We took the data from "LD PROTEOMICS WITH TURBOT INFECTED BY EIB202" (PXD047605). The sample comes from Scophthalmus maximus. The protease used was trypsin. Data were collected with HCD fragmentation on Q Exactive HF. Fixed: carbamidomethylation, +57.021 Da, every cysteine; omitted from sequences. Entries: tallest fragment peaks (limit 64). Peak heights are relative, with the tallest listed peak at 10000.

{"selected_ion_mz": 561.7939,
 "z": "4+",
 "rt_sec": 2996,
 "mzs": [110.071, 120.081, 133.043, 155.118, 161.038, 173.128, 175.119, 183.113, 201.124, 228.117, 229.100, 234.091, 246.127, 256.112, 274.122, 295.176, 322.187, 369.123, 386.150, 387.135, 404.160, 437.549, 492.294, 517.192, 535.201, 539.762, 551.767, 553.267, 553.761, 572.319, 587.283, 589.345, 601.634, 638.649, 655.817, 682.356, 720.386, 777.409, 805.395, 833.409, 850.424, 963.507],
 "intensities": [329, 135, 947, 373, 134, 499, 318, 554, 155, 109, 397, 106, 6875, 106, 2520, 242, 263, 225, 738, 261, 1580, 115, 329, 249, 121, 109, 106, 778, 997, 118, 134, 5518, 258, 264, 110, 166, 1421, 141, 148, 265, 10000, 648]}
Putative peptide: SIIQHELLHALGFN[Deamidated]HEQTR, leaning / SIIQHELLHALGFNHEQ[Deamidated]TR, doubtful
The site of the modification is ambiguous.
Interpreted peaks for the leading candidate: 110.071 is imm(H), 120.081 is imm(F), 173.128 is a2, 175.119 is y1, 183.113 is b2-H2O, 201.124 is b2, 437.549 is y11+++, 551.767 is y9++, 587.283 is y10++, 601.634 is y15+++, 655.817 is y11++, 833.409 is y14++